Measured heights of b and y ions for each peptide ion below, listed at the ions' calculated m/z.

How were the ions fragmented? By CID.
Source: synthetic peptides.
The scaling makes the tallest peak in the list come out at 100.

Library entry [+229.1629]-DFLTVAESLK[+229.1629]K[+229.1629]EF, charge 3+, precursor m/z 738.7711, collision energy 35
605.350 [100] = b3
805.466 [60] = b5
935.558 [55] = y12²⁺
706.397 [37] = b4
862.024 [31] = y11²⁺
781.963 [30] = b10²⁺
1005.545 [27] = b7
345.197 [25] = b1
652.387 [22] = y3
492.266 [21] = b2
876.503 [21] = b6
705.424 [19] = y8²⁺
754.958 [16] = y9²⁺
669.905 [13] = y7²⁺
1009.645 [13] = y4
561.868 [10] = y5²⁺
505.326 [9] = y4²⁺
1209.761 [9] = y6
1092.578 [6] = b8
1409.840 [6] = y8
1122.729 [4] = y5
1338.803 [4] = y7
1205.661 [3] = b9
960.592 [1] = b11²⁺
1508.909 [1] = y9

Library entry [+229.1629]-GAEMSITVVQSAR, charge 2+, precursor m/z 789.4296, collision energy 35
760.431 [100] = y7
1091.588 [40] = y10
487.271 [37] = b3
705.344 [31] = b5
960.547 [29] = y9
919.476 [24] = b7
618.312 [23] = b4
1018.544 [21] = b8
818.428 [20] = b6
1117.612 [20] = b9
873.515 [15] = y8
1220.630 [15] = y11
560.315 [12] = y5
358.229 [10] = b2
659.383 [9] = y6
287.192 [8] = b1
330.195 [8] = y6²⁺
1245.671 [8] = b10
1291.667 [8] = y12
1403.740 [8] = b12
461.247 [5] = y4
333.188 [4] = y3
1332.703 [3] = b11
646.337 [2] = y12²⁺
546.298 [1] = y10²⁺
610.819 [1] = y11²⁺

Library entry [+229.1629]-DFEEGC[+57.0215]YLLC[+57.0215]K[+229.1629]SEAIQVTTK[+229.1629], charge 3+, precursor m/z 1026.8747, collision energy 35
1137.563 [100] = b15²⁺
1201.592 [92] = b16²⁺
1045.502 [88] = b13²⁺
918.582 [81] = y6
1165.137 [65] = y16²⁺
805.498 [62] = y5
1081.021 [51] = b14²⁺
1251.126 [51] = b17²⁺
989.619 [50] = y7
578.371 [47] = y3
1229.658 [46] = y17²⁺
967.403 [43] = b6
975.079 [42] = y13²⁺
750.351 [41] = b4
1367.713 [39] = y19²⁺
1243.550 [38] = b8
677.440 [36] = y4
980.981 [32] = b12²⁺
1205.694 [32] = y9
621.308 [31] = b3
376.276 [28] = y1
937.465 [27] = b11²⁺
1356.634 [27] = b9
345.197 [26] = b1
1130.466 [24] = b7
861.995 [23] = y11²⁺
477.323 [20] = y2
1118.662 [19] = y8
1056.611 [18] = y14²⁺
781.980 [15] = y10²⁺
807.372 [15] = b5
1294.179 [15] = y18²⁺
1301.650 [15] = b18²⁺
492.266 [12] = b2
1516.665 [7] = b10
1136.626 [5] = y15²⁺
1562.952 [5] = y10
1352.174 [4] = b19²⁺
1722.982 [4] = y11
1836.067 [3] = y12
559.835 [1] = y8²⁺
603.351 [1] = y9²⁺

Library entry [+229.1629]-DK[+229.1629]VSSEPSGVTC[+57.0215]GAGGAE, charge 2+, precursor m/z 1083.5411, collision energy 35
1010.015 [100] = b17²⁺
1104.630 [98] = b6
917.474 [92] = b14²⁺
974.496 [86] = b16²⁺
945.985 [57] = b15²⁺
881.956 [56] = b13²⁺
1444.805 [56] = b10
1062.452 [48] = y12
722.906 [31] = b10²⁺
773.430 [23] = b11²⁺
853.445 [22] = b12²⁺
975.588 [22] = b5
801.523 [21] = b3
673.372 [16] = b9²⁺
722.277 [16] = y8
1545.852 [15] = b11
702.455 [14] = b2
1288.715 [14] = b8
888.555 [12] = b4
1345.736 [11] = b9
1821.885 [11] = y17
621.230 [10] = y7
965.399 [10] = y11
345.197 [8] = b1
461.199 [5] = y6
878.367 [5] = y10
1201.683 [4] = b7
1365.559 [4] = y15
1705.883 [4] = b12
1191.495 [3] = y13
821.346 [2] = y9
1278.527 [2] = y14
1762.905 [2] = b13
404.178 [1] = y5

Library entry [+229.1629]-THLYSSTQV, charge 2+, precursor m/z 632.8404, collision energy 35
574.301 [100] = b8²⁺
744.424 [33] = b4
1019.536 [26] = b7
510.272 [23] = b7²⁺
581.361 [22] = b3
831.456 [17] = b5
416.232 [13] = b5²⁺
459.748 [12] = b6²⁺
468.277 [12] = b2
918.488 [12] = b6
246.145 [8] = y2
521.257 [8] = y5
684.320 [8] = y6
372.716 [7] = b4²⁺
347.193 [4] = y3
331.218 [3] = b1
434.225 [3] = y4
797.404 [3] = y7

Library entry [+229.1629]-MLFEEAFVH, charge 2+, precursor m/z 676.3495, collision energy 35
1196.622 [100] = b8
1097.554 [61] = b7
950.485 [47] = b6
879.448 [27] = b5
750.406 [14] = b4
255.145 [13] = y2
621.363 [13] = b3
473.251 [10] = y4
474.295 [9] = b2
602.293 [7] = y5
402.214 [6] = y3
237.129 [3] = y4²⁺
361.211 [3] = b1
991.488 [3] = y8
878.404 [2] = y7
731.336 [1] = y6

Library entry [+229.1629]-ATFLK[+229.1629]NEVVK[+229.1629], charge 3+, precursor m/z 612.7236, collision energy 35
631.879 [100] = b7²⁺
768.482 [70] = y9²⁺
681.413 [54] = b8²⁺
574.413 [50] = y3
475.344 [45] = y2
376.276 [44] = y1
567.358 [42] = b6²⁺
510.336 [39] = b5²⁺
730.948 [33] = b9²⁺
717.958 [31] = y8²⁺
817.498 [27] = y5
587.882 [19] = y6²⁺
301.207 [15] = b1
644.424 [15] = y7²⁺
703.455 [15] = y4
549.323 [13] = b3
662.407 [13] = b4
402.255 [11] = b2
1019.665 [3] = b5
1262.751 [3] = b7
1361.819 [3] = b8
188.642 [2] = y1²⁺
1133.708 [2] = b6
1460.888 [2] = b9
1174.756 [1] = y6

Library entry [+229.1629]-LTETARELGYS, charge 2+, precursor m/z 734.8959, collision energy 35
682.375 [100] = b10²⁺
573.345 [67] = b3
896.447 [64] = y8
1126.537 [61] = y10
600.843 [41] = b9²⁺
451.269 [27] = b6²⁺
343.254 [26] = b1
515.790 [25] = b7²⁺
674.392 [22] = b4
1025.490 [22] = y9
444.302 [16] = b2
572.332 [15] = b8²⁺
745.429 [14] = b5
795.400 [12] = y7
1200.679 [9] = b9
269.113 [6] = y2
901.530 [5] = b6
563.772 [4] = y10²⁺
724.362 [4] = y6
439.219 [2] = y4
448.727 [2] = y8²⁺
568.261 [2] = y5
1030.573 [2] = b7
1143.657 [2] = b8